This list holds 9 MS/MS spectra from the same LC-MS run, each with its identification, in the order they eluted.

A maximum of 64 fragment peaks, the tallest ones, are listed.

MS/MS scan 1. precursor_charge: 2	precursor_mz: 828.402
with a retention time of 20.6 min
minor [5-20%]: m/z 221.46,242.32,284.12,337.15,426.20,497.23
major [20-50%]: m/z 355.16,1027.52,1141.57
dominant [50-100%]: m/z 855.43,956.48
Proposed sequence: EATAAANATPQPAASER
Probability: 0.90
Peaks accounted for:
y8: 855.43
y9 +T: 956.48
y10 +A: 1027.52
y11 +N: 1141.57
b3-18: 284.12
b4-18: 355.16
b5-18: 426.20
b6-18: 497.23

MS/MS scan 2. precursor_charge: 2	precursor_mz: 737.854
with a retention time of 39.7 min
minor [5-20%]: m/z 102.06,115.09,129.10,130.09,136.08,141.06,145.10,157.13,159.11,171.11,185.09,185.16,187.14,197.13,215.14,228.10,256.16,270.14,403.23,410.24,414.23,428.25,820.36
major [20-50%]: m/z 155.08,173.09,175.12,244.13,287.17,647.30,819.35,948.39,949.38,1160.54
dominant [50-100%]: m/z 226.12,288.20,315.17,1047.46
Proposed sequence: ATAAIVEGDEDDIR
Probability: 0.99
Peaks accounted for:
y1 +R: 175.12
y2 +I: 288.20
y3 +D: 403.23
y5 +ED: 647.30
y7 +GD: 819.35
y8 +E: 948.39
y9 +V: 1047.46
y10 +I: 1160.54
b2 +AT: 173.09
b3 +A: 244.13
b4 +A: 315.17
b5 +I: 428.25
b2-18: 155.08
b3-18: 226.12
b5-18: 410.24
a2: 145.10
a4: 287.17
AAI internal: 256.16
E immonium: 102.06

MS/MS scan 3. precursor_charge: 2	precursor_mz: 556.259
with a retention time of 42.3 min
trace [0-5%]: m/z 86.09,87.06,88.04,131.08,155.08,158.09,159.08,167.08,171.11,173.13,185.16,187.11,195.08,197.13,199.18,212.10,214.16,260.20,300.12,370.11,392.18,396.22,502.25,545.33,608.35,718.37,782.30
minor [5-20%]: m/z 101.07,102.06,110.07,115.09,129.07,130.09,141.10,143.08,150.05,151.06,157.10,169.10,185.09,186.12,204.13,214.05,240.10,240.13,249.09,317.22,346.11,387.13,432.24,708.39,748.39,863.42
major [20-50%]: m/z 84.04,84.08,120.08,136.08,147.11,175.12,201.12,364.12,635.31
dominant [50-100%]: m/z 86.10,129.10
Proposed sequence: TM[+15.9949]DIPSFER
Probability: 0.98
Peaks accounted for:
y1 +R: 175.12
y5: 635.31
y6 +I: 748.39
y7 +D: 863.42
b2 +TM[+15.9949]: 249.09
b3 +D: 364.12
y1-17: 158.09
b2-64: 185.09
b3-64: 300.12
b3-18: 346.11
E-18 immonium: 84.04
L/I immonium: 86.10
D immonium: 88.04
E immonium: 102.06
F immonium: 120.08

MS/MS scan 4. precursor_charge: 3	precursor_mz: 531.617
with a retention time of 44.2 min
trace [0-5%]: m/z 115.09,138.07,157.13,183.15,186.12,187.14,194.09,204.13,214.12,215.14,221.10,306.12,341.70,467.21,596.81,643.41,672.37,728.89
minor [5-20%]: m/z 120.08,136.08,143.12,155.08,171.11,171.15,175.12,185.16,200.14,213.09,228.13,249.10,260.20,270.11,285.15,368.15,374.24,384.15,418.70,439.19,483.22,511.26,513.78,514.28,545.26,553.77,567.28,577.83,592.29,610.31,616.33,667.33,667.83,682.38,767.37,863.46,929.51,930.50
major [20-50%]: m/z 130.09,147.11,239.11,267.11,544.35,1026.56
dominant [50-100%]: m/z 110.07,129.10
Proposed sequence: HETAKPGDNVGLNIK
Probability: 0.99
Peaks accounted for:
y1 +K: 147.11
y2 +I: 260.20
y3 +N: 374.24
y5 +GL: 544.35
y6 +V: 643.41
y9 +GDN: 929.51
y10 +P: 1026.56
y10^2: 513.78
y11^2 +K: 577.83
b2 +HE: 267.11
b3 +T: 368.15
b4 +A: 439.19
b5 +K: 567.28
b8^2 +PGD: 418.70
b11^2 +NVG: 553.77
b12^2 +L: 610.31
b13^2 +N: 667.33
y1-18: 129.10
y1-17: 130.09
b2-18: 249.10
b9-17^2: 467.21
b11-17^2: 545.26
a2: 239.11
GL-28 internal: 143.12
PG internal: 155.08
GL internal: 171.11
NV-28 internal: 186.12
AK internal: 200.14
NV internal: 214.12
LN internal: 228.13
PGD internal: 270.11
GLN internal: 285.15
PGDN internal: 384.15
PGDNV internal: 483.22
H immonium: 110.07
b13^2 iso1: 667.83
y9 iso1: 930.50

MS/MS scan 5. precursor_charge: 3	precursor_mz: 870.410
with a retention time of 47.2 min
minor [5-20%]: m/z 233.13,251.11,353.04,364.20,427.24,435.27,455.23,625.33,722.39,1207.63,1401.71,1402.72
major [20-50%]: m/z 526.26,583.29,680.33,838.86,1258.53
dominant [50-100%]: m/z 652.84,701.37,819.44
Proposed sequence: M[+15.9949]M[+15.9949]ADTTPPPYAPPPYQPPPPQQR
Probability: 0.90
Peaks accounted for:
y5: 625.33
y6 +P: 722.39
y7 +P: 819.44
y10 +PYQ: 1207.63
y11^2 +P: 652.84
y12 +P: 1401.71
y12^2: 701.37
PPPY internal: 455.23
PPPYA internal: 526.26
PPPYQ internal: 583.29
PPPYQP internal: 680.33

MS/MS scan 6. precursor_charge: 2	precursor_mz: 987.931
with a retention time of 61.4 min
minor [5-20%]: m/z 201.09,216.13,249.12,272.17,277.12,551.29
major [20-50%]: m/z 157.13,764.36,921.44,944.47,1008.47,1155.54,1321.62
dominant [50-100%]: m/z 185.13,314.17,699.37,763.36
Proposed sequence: LAEFEDDFSGTPDGM[+15.9949]TVK
Probability: 0.90
Peaks accounted for:
y5: 551.29
y7 +PD: 763.36
y9 +GT: 921.44
y10 +S: 1008.47
y11 +F: 1155.54
b2 +LA: 185.13
b3 +E: 314.17
y7-64: 699.37
y10-64: 944.47
a2: 157.13
AE internal: 201.09
EF-28 internal: 249.12
EF internal: 277.12

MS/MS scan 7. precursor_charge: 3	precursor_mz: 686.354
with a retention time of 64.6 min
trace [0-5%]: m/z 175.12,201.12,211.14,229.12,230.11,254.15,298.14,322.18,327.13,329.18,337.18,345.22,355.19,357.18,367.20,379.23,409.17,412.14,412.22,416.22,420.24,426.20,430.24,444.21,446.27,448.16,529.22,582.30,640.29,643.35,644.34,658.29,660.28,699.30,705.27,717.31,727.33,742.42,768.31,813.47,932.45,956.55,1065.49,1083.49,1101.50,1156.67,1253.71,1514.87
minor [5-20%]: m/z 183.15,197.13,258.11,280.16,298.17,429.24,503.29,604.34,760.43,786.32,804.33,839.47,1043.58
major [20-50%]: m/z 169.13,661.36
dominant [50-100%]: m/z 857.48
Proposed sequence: GAEVSDTGSPISVPVGTGTLGR
Probability: 0.99
Peaks accounted for:
y1 +R: 175.12
y3 +LG: 345.22
y4 +T: 446.27
y5 +G: 503.29
y6 +T: 604.34
y7 +G: 661.36
y8 +V: 760.43
y9 +P: 857.48
y9^2: 429.24
y10 +V: 956.55
y11 +S: 1043.58
y12 +I: 1156.67
y13 +P: 1253.71
b3 +GAE: 258.11
b4 +V: 357.18
b5 +S: 444.21
b7 +DT: 660.28
b9 +GS: 804.33
b12 +PIS: 1101.50
y7-18: 643.35
y7-17: 644.34
y7-18^2: 322.18
y8-18: 742.42
y9-18: 839.47
y9-18^2: 420.24
b5-18: 426.20
b8-18: 699.30
b9-18: 786.32
b12-18: 1083.49
a3: 230.11
a4: 329.18
VP-28 internal: 169.13
PI-28 internal: 183.15
VP internal: 197.13
IS internal: 201.12
PI internal: 211.14
EV internal: 229.12
PVG internal: 254.15
SPI-18 internal: 280.16
SPI internal: 298.17
GSPI internal: 355.19
PVGTG internal: 412.22

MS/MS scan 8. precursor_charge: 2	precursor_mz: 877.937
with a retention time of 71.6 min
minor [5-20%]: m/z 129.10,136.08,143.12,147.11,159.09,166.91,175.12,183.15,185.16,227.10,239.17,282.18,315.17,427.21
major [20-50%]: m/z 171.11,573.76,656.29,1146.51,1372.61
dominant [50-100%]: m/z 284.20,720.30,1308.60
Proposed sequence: GILVPEPLTDPEDM[+15.9949]GR
Probability: 0.90
Peaks accounted for:
y1 +R: 175.12
y6: 720.30
y10: 1146.51
y10^2: 573.76
y12 +PE: 1372.61
b2 +GI: 171.11
b3 +L: 284.20
y3-64: 315.17
y6-64: 656.29
y12-64: 1308.60
a2: 143.12
PE internal: 227.10

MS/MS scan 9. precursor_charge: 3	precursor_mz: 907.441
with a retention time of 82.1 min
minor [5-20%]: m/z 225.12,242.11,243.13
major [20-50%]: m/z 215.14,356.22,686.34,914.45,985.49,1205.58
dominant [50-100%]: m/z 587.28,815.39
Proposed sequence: ELLAESAADKNPFEGYAVEVPEGER
Probability: 0.90
Peaks accounted for:
y5: 587.28
y6 +V: 686.34
y7 +E: 815.39
y8 +V: 914.45
y9 +A: 985.49
y11 +GY: 1205.58
b2 +EL: 243.13
b3 +L: 356.22
b2-18: 225.12
a2: 215.14

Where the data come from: The biological material was derived from Phaeocystis antarctica. The study examines how the Antarctic haptophyte Phaeocystis antarctica responds to a matrix of iron and vitamin B12 conditions, testing whether it requires B12. Cultures were analysed by label-free shotgun proteomics with proteogenomics, which detected a B12-independent methionine synthase fusion protein (MetE-fusion). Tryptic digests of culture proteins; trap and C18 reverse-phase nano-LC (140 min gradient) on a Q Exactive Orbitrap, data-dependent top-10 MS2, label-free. Proteolysis was carried out with trypsin. Instrument used: Q Exactive.